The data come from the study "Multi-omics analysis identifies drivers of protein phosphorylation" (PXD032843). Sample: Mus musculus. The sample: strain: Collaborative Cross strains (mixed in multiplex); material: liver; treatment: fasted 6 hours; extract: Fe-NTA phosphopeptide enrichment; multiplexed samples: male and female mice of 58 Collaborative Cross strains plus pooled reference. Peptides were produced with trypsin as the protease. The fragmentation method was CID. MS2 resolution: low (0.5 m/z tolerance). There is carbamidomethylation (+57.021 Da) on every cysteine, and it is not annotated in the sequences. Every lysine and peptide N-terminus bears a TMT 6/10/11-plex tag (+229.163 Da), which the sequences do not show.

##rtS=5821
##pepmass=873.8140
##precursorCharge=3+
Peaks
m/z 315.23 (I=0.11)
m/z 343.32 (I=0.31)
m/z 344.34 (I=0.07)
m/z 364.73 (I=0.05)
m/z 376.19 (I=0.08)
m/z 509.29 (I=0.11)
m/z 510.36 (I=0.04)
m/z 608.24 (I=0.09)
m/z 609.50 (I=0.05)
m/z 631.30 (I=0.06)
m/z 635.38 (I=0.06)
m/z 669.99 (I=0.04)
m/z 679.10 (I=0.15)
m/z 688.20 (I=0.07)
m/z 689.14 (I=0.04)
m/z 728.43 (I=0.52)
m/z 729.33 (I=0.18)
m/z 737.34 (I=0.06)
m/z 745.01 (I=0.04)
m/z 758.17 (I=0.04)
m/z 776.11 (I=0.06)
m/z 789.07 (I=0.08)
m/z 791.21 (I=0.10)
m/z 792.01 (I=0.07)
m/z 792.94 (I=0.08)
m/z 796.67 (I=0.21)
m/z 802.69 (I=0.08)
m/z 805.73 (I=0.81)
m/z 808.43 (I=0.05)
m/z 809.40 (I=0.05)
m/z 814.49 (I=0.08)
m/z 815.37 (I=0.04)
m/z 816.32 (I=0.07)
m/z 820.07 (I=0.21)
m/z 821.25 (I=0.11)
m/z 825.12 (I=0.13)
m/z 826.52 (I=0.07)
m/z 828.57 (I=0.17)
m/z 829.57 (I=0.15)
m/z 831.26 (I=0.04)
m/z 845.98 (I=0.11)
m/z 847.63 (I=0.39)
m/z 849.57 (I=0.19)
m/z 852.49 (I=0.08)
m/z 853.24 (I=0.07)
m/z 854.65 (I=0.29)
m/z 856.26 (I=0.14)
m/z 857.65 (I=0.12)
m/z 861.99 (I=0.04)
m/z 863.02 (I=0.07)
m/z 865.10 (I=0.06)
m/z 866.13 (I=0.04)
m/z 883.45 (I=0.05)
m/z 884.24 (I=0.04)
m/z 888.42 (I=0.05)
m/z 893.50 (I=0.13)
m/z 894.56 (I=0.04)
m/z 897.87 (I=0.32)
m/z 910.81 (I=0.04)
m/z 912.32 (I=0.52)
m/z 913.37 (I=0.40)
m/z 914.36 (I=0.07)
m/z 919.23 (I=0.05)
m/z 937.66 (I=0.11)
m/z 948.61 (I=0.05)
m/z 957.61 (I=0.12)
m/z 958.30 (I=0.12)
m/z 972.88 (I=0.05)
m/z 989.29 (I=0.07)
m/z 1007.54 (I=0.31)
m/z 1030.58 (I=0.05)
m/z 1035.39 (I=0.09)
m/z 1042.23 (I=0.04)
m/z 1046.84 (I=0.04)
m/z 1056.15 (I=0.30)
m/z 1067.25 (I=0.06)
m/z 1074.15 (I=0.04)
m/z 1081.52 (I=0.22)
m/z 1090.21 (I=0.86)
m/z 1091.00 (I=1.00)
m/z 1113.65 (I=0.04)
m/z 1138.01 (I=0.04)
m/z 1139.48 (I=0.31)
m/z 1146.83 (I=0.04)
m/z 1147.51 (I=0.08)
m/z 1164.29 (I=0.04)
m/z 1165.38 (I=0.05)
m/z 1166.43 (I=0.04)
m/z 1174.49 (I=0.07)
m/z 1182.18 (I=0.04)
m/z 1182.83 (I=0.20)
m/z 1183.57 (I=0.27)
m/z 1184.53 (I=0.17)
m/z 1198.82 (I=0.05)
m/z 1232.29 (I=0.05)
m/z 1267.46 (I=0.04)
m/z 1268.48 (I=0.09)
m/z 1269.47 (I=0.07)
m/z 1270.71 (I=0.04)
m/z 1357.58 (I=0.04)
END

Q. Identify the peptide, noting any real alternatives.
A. LPS[+79.9663]VEEAEVSKPSPPASK
Conf.: 0.99

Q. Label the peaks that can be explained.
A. y1+ +K at 376.19 | y4+ +PAS at 631.30 | y5+ +P at 728.43 | y7+ +PS at 912.32 | y9++ +SK at 679.10 | y11++ +EV at 792.94 | y12++ +A at 828.57 | y13++ +E at 893.50 | y14++ +E at 957.61 | y15++ +V at 1007.54 | y16++ +S[+79.9663] at 1091.00 | y17++ +P at 1139.48 | b1+ +L at 343.32 | b7+ at 1035.39 | b11++ at 854.65 | y16-H2O++ at 1081.52 | b3-H3PO4+ at 509.29 | b4-H3PO4+ at 608.24 | b5-H3PO4+ at 737.34 | b11-H3PO4++ at 805.73 | b13-H3PO4++ at 897.87 | a1+ at 315.23 | b13-H2O++ or b7-H3PO4+ at 937.66 | b3-H3PO4+ M+1 at 510.36 | y5+ M+1 at 729.33